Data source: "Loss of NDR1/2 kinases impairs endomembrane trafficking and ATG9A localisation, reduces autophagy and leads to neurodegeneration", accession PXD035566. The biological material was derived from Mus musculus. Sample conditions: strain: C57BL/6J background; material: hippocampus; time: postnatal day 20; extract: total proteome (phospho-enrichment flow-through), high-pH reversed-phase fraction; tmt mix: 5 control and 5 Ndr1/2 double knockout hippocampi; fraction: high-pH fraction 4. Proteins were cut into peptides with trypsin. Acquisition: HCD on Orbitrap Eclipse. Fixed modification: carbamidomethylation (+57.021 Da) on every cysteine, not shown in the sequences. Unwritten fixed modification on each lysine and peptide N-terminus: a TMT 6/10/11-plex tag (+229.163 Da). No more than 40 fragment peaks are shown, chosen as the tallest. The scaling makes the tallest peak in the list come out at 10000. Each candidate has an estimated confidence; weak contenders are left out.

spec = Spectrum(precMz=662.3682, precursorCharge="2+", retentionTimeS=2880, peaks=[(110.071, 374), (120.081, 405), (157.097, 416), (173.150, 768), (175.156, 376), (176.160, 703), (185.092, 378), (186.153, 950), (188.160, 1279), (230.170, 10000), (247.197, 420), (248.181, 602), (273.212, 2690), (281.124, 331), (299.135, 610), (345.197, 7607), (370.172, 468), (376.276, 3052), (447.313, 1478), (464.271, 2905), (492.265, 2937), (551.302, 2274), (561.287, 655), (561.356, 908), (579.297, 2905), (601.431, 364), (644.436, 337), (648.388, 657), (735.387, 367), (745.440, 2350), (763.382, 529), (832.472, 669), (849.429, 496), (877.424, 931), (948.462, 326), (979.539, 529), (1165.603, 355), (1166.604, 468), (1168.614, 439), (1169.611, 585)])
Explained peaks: 376.276 -> y1 | 447.313 -> y2 | 561.356 -> y3 | 648.388 -> y4 | 745.440 -> y5 | 832.472 -> y6 | 979.539 -> y7 | 345.197 -> b1 | 492.265 -> b2 | 579.297 -> b3 | 763.382 -> b5 | 877.424 -> b6 | 948.462 -> b7 | 561.287 -> b3-H2O | 464.271 -> a2 | 551.302 -> a3 | 735.387 -> a5 | 849.429 -> a6 | 157.097 -> internal SP-CO | 185.092 -> internal SP | 281.124 -> internal PSN-H2O | 299.135 -> internal PSN | 370.172 -> internal PSNA | 120.081 -> immonium F | 230.170 -> whole tag
Call: DFSPSNAK, probability 0.99
Modified residues: only the fixed ones | Molecular formula: C53[13C]8H96N12[15N]2O18 | Theoretical neutral mass: 1322.7236 Da | Intensity explained: 80% | Source protein: Neurosecretory protein VGF (Vgf, Q0VGU4) | Location: 171-178 | Observed mass: 1322.722 Da | Order not fixed by the main ion series: none